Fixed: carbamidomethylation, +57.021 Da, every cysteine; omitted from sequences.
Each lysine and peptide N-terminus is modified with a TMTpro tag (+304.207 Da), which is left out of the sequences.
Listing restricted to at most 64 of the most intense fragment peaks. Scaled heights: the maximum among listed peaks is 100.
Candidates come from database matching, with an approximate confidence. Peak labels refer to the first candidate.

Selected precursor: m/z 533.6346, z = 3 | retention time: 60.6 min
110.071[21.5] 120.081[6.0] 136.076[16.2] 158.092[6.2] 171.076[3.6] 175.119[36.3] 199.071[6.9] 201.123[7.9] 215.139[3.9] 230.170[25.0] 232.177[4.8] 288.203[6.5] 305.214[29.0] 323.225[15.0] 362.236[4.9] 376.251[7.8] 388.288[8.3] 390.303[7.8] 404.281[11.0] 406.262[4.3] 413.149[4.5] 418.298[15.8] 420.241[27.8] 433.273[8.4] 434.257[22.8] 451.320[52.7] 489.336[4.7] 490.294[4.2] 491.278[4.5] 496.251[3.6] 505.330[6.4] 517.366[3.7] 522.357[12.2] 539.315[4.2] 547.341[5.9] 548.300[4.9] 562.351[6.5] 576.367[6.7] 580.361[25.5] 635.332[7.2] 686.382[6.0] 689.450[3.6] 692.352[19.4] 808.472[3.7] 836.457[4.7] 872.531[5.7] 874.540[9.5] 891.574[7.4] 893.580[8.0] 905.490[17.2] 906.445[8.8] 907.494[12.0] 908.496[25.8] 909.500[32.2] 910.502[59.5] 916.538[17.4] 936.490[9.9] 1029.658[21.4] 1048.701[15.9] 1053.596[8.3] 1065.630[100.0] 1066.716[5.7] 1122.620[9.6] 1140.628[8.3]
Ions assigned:
451.320	y1
580.361	y2
808.472	y4
362.236	b1
491.278	b2
548.300	b3
635.332	b4
692.352	b5
906.445	b7
562.351	y2-18
305.214	intact tag
Ranking:
#1 GEGSGVDLEK	almost certain, 99%
Calculated mass: 1597.8808 Da
Error: +0.7 ppm
Backbone bonds with an ion: 9 of 9
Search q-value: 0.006
Protein: Ubiquitin carboxyl-terminal hydrolase 36 (Usp36, B1AQJ2)
Residues: 594-603
Precursor neutral mass: 1597.882 Da

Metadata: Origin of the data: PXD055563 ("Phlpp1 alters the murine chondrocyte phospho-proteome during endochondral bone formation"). The specimen is from Mus musculus. Sample conditions: material: chondrocytes; extract: total protein (unenriched); fraction: 06. Protease: trypsin. Measured on Orbitrap Fusion Lumos.